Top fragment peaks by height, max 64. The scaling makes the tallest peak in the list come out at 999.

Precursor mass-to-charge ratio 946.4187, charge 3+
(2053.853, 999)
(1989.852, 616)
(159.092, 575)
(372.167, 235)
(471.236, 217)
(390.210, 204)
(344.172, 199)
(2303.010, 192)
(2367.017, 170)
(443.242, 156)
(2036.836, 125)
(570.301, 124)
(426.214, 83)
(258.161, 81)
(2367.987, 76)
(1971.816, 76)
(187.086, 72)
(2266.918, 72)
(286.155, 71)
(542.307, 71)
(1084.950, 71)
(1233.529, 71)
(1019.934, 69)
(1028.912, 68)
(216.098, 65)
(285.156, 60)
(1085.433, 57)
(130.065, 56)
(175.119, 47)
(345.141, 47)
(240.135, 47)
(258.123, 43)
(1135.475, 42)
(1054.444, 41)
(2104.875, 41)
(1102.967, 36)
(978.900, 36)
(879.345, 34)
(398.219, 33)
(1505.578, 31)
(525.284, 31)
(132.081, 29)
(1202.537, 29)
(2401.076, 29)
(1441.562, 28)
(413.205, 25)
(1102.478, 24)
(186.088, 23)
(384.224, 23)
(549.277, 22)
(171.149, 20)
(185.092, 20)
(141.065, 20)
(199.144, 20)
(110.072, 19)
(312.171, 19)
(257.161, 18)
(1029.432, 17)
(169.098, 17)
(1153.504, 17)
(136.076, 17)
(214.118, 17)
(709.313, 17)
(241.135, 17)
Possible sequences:
1. GGAWVVVDPSINHC(cam)GAVEM(ox)YC(pam)DGSAR [35%]
Annotated peaks: [(110.072, "immonium H"), (136.076, "immonium Y"), (159.092, "immonium W"), (171.149, "internal VV-CO"), (175.119, "y1+"), (185.092, "internal PS"), (186.088, "b3+"), (199.144, "internal VV"), (216.098, "internal GSA"), (258.123, "internal AW"), (258.161, "internal WV-CO"), (286.155, "internal WV"), (344.172, "a4+"), (372.167, "b4+"), (390.210, "y4+"), (413.205, "internal DPSI"), (443.242, "a5+"), (471.236, "b5+"), (542.307, "a6+"), (549.277, "internal PSINH"), (570.301, "b6+"), (709.313, "internal PSINHC(cam)"), (978.900, "y17++"), (1084.950, "y19++"), (1233.529, "y22++"), (1505.578, "y13+"), (1989.852, "y18-CH4SO+"), (2036.836, "y18-NH3+"), (2053.853, "y18+"), (2104.875, "y19-CH4SO+"), (2303.010, "y21-CH4SO+"), (2367.017, "y21+")]

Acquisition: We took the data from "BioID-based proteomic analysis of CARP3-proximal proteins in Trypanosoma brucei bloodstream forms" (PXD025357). The material is from Trypanosoma brucei. Recorded for this sample: material: cells; time: bloodstream form. Digestion: trypsin. Measurements were performed with Q Exactive as the instrument. The software merged each recognised isotope cluster into one peak at charge 1.